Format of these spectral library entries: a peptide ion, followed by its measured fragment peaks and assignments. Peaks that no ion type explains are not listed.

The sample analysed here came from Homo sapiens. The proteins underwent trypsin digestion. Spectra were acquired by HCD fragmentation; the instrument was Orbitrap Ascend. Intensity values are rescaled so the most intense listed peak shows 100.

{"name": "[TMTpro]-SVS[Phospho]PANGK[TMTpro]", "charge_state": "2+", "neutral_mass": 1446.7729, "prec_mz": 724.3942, "peak_mz": [305.214, 392.246, 451.320, 463.320, 473.305, 491.314, 508.341, 560.336, 622.385, 657.392, 675.405, 693.420, 715.391, 715.883, 728.426, 790.473, 826.402, 842.469, 859.495, 899.490, 940.447, 957.476, 958.561], "relInt": [2, 7, 4, 1, 2, 4, 5, 25, 6, 1, 100, 1, 4, 2, 2, 26, 1, 4, 4, 1, 2, 1, 4], "ion": ["cleaved tag", "b_1", "y_1", "a_2", "b_2-H2O", "b_2", "y_2", "b_3-H3PO4", "y_3", "b_4-H3PO4", "precursor-H3PO4²⁺", "y_4", "precursor-H2O²⁺", "precursor-NH3²⁺", "b_5-H3PO4", "y_5", "b_5", "b_6-H3PO4", "y_6-H3PO4", "b_7-H3PO4", "b_6", "y_6", "y_7-H3PO4"]}
Confidence: 99%

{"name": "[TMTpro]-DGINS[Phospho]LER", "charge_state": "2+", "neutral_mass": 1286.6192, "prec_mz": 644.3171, "peak_mz": [175.119, 287.135, 304.161, 417.245, 420.241, 595.328, 635.311, 770.414, 773.411, 871.388, 886.495, 1015.539], "relInt": [9, 1, 1, 1, 4, 100, 2, 10, 4, 1, 2, 3], "ion": ["y_1", "y_2-NH3", "y_2", "y_3", "b_1", "precursor-H3PO4²⁺", "precursor-H2O²⁺", "y_7-H3PO4", "b_5-H3PO4", "b_5", "b_6-H3PO4", "b_7-H3PO4"]}
Confidence: 99%

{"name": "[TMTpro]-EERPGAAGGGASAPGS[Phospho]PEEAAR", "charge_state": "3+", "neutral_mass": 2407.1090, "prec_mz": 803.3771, "peak_mz": [158.092, 175.119, 229.129, 246.156, 317.193, 360.204, 371.179, 434.257, 446.235, 497.205, 629.329, 663.838, 672.330, 672.845, 699.358, 702.373, 708.363, 770.718, 771.052, 797.372, 797.706, 819.910, 874.424, 874.927, 895.426, 927.486, 932.958, 933.458, 938.947, 939.449, 993.401, 1053.497, 1387.727, 1415.721, 1591.740], "relInt": [2, 7, 1, 1, 6, 2, 1, 2, 4, 2, 2, 1, 22, 5, 2, 1, 10, 52, 100, 2, 3, 17, 1, 2, 8, 1, 1, 1, 2, 3, 2, 2, 2, 2, 2], "ion": ["y_1-NH3", "y_1", "y_2-NH3", "y_2", "y_3", "b_3²⁺", "y_7-H3PO4²⁺", "b_1", "y_4", "y_9²⁺", "b_11²⁺", "b_12-H2O²⁺", "y_6", "b_12²⁺", "b_13-H2O²⁺", "b_3-NH3", "b_13²⁺", "precursor-H3PO4³⁺", "precursor-H3PO4³⁺ 13C", "precursor-H2O³⁺", "precursor-NH3³⁺", "b_16-H3PO4²⁺", "y_20-H3PO4²⁺", "y_20-H3PO4²⁺ 13C", "y_9-H3PO4", "b_6-NH3", "b_18-H3PO4²⁺", "b_18-H3PO4²⁺ 13C", "y_21-H3PO4²⁺", "y_21-H3PO4²⁺ 13C", "y_9", "y_11-H3PO4", "a_13", "b_13", "y_19-H3PO4"]}
Confidence: 99%